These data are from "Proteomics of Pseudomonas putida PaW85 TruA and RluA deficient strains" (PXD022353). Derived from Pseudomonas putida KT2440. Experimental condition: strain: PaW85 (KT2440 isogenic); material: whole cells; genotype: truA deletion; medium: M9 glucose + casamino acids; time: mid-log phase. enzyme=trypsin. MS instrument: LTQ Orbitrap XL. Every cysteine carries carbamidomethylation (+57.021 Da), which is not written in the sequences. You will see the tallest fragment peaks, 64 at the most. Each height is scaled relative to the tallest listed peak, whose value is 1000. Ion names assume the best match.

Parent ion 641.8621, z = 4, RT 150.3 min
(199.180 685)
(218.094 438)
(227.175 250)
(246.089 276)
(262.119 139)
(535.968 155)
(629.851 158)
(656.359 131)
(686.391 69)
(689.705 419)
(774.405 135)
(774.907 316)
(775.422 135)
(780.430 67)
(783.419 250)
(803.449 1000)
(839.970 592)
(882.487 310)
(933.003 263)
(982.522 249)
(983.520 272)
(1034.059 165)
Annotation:
mz,ion
199.180,a2
227.175,b2
535.968,y15³⁺
629.851,y12²⁺
686.391,y13²⁺
689.705,y20³⁺
803.449,y15²⁺
882.487,y17²⁺
933.003,y18²⁺
983.520,y19²⁺
1034.059,y20²⁺
Call: ILTGITTTGTPHLGNYAGAIRPAIR
Confidence: 0.90
Mods: none | Theoretical neutral mass: 2563.4235 Da | Matched intensity: 58% | Bonds covered: 8 of 24 | Protein: Tryptophan--tRNA ligase (trpS, Q88NA1) | Location: 5-29 | Species: Pseudomonas putida | Neutral mass: 2563.419 Da | Order not shown by the fragments: T3-I5, G9-T10, P11-H12, G14-R25